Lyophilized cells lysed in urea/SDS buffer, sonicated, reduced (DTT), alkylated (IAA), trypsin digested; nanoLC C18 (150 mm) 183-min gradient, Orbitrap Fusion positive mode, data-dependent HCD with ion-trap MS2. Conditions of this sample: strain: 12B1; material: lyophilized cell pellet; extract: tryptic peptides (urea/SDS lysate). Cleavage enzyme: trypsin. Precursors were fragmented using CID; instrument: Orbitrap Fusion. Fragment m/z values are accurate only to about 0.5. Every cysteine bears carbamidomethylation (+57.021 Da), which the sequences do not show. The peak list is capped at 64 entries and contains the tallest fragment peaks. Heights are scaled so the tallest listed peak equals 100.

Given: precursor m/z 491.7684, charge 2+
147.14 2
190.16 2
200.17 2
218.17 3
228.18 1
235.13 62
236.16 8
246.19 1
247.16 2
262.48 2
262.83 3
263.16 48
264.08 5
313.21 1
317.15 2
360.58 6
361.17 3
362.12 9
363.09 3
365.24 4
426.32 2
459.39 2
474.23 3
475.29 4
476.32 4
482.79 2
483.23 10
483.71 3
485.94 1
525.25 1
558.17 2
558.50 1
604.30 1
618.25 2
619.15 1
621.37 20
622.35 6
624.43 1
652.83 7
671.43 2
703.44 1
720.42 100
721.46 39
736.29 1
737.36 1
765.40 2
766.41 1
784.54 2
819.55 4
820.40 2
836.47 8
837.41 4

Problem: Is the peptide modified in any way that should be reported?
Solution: No, there is none to report.

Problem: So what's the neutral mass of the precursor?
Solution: That works out to 981.522 Da: (m/z − 1.00728) × 2.

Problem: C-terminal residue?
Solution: K (lysine).

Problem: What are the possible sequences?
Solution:
1. YVVQQFAK: high, 99%

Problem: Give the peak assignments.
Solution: y(1) = 147.14, y(2) = 218.17, a(2) = 235.13, b(2) = 263.16, b(3) = 362.12, b(3) 13C = 363.09, y(3) = 365.24, y(4)-H2O = 475.29, y(4)-NH3 = 476.32, precursor-H2O²⁺ = 482.79, y(5) = 621.37, y(5) 13C = 622.35, y(6) = 720.42, y(6) 13C = 721.46, b(7) = 836.47, b(7) 13C = 837.41

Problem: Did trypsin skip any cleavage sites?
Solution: No missed cleavages.

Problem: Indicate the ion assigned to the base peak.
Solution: m/z 720.42 is labelled y(6), which refers to the last 6 residues (VQQFAK), charge 1+.

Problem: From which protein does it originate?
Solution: Sperm-associated antigen 6 (AB1Y20_022743, A0AB34JKE8), residues 429 to 436.